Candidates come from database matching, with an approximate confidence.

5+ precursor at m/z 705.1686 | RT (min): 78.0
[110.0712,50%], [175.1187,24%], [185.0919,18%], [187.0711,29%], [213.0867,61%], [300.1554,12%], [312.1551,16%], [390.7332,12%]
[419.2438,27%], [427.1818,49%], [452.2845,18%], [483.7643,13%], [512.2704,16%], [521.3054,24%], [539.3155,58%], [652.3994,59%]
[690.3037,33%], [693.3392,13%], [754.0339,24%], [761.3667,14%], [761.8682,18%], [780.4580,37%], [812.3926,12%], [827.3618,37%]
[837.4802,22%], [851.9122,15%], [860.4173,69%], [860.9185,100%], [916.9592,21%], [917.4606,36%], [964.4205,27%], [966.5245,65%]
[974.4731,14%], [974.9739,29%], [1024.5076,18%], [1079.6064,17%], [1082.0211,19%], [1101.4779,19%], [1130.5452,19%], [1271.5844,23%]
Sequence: [TMTpro]-FSLQGELLAPDVDLPTHLGLHHHGEEAER
Confidence: 0.99
Formula: C150[13C]7H242N42[15N]2O48 | Theoretical neutral mass: 3520.8024 Da | Precursor error: +1.2 ppm | Measured neutral mass: 3520.807 Da
Peak annotations:
[110.0712,50%] = immonium H, [175.1187,24%] = y_1+, [185.0919,18%] = int(PD-CO), [187.0711,29%] = int(GE), [213.0867,61%] = int(PD), [300.1554,12%] = int(GEL), [312.1551,16%] = int(PDV), [390.7332,12%] = unknown
[419.2438,27%] = unknown, [427.1818,49%] = int(PDVD), [452.2845,18%] = b_1+, [483.7643,13%] = unknown, [512.2704,16%] = unknown, [521.3054,24%] = b_2-H2O+, [539.3155,58%] = b_2+, [652.3994,59%] = b_3+
[690.3037,33%] = y_6+, [693.3392,13%] = unknown, [754.0339,24%] = unknown, [761.3667,14%] = y_13++, [761.8682,18%] = y_13++ M+1, [780.4580,37%] = b_4+, [812.3926,12%] = unknown, [827.3618,37%] = y_7+
[837.4802,22%] = b_5+, [851.9122,15%] = y_15-NH3++, [860.4173,69%] = y_15++, [860.9185,100%] = y_15++ M+1, [916.9592,21%] = y_16++, [917.4606,36%] = y_16++ M+1, [964.4205,27%] = y_8+, [966.5245,65%] = b_6+
[974.4731,14%] = y_17++, [974.9739,29%] = y_17++ M+1, [1024.5076,18%] = unknown, [1079.6064,17%] = b_7+, [1082.0211,19%] = unknown, [1101.4779,19%] = y_9+, [1130.5452,19%] = unknown, [1271.5844,23%] = y_11+

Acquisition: This sample is of Homo sapiens origin. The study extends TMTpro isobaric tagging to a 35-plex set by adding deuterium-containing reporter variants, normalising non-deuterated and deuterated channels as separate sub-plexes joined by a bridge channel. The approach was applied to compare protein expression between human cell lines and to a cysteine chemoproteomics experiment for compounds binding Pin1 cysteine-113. Sample conditions: material: cells. Protease for the digest: trypsin. How were the ions fragmented? By HCD.